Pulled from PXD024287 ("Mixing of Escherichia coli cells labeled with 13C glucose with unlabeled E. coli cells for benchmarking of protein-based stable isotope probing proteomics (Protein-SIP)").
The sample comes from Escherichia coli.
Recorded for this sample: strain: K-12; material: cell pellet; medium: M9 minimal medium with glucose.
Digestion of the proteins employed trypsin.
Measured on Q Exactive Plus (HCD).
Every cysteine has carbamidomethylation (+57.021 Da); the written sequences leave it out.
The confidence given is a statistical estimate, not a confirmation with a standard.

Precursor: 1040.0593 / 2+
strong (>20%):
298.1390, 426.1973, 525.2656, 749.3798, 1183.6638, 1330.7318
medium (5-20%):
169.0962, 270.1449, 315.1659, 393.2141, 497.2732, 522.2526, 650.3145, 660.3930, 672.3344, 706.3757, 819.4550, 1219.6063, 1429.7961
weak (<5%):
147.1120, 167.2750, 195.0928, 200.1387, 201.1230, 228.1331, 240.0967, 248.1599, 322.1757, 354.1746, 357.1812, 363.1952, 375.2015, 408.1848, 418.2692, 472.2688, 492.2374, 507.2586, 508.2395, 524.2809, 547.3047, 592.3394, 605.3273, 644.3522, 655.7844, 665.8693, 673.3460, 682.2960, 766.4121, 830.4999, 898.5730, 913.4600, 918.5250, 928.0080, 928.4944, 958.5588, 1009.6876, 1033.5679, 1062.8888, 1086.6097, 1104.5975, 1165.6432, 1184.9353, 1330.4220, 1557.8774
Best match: (pyro)-QIPAEQVFPGAQGLLEGLTK
Certainty: 99%
Modified residues: cyclisation to pyroglutamate on the N-terminus
Molecular formula: C95H151N23O29
Monoisotopic mass: 2078.1048 Da
Precursor mass error: -0.4 ppm
Matched intensity: 79%
Cleavages seen: 15 of 19
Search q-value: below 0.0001
Source protein: Protease 4 (sppA, P08395)
Location: 248-267
Precursor neutral mass: 2078.104 Da
Stretches of unproven order: Q1-I2, G10-A11, G13-L14, G17-L18
Ion assignments: 1183.6638 is y12; 426.1973 is int(PAEQ); 298.1390 is int(PAE); 749.3798 is b7; 1330.7318 is y13; 525.2656 is int(PAEQV); 650.3145 is b6; 672.3344 is int(PAEQVF); 522.2526 is b5; 1429.7961 is y14; 660.3930 is y6; 169.0962 is int(PA); 393.2141 is b4; 928.0080 is y18 2+; 830.4999 is y8; 1086.6097 is y11; 322.1757 is b3; 248.1599 is y2; 1165.6432 is y12-H2O; 524.2809 is int(PGAQGL); 958.5588 is y9; 200.1387 is int(QV-CO); 1557.8774 is y15; 375.2015 is b4-H2O; 228.1331 is int(QV); 418.2692 is y4; 592.3394 is y12 2+; 547.3047 is y5; 354.1746 is int(PGAQ); 665.8693 is y13 2+; 147.1120 is y1